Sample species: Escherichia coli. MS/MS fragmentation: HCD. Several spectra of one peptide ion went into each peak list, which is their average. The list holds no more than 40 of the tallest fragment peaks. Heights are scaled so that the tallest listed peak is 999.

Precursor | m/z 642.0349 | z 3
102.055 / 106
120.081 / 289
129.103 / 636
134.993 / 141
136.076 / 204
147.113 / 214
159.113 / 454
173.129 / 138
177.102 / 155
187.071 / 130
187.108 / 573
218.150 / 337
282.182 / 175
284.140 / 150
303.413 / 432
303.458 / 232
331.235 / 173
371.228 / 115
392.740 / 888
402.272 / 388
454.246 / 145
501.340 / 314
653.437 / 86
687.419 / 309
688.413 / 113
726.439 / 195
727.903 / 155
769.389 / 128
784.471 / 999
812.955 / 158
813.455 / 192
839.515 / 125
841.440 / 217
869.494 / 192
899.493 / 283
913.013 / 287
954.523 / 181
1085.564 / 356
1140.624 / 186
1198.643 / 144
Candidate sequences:
* VSLGLKQLGEDPWVAIAK (confident)
Formula: C89H146N22O25
Calculated mass: 1923.0829 Da
Share of listed intensity explained: 76%
Bonds covered: 14 of 17
Protein: Small ribosomal subunit protein bS1 (rpsA, P0AG67)
Organism: Escherichia coli
Labelled peaks:
147.113	y(1)
218.150	y(2)
331.235	y(3)
402.272	y(4)
501.340	y(5)
687.419	y(6)
784.471	y(7)
392.740	y(7)++
899.493	y(8)
1085.564	y(10)
1198.643	y(11)
727.903	y(13)++
812.955	y(15)++
869.494	y(16)++
913.013	y(17)++
187.108	b(2)
1140.624	b(11)
129.103	y(1)-H2O
282.182	b(3)-H2O
159.113	a(2)
187.071	GE internal
284.140	PW internal
371.228	SLGL internal
454.246	PWVA internal
102.055	imm E
688.413	y(6) 13C
813.455	y(15)++ 13C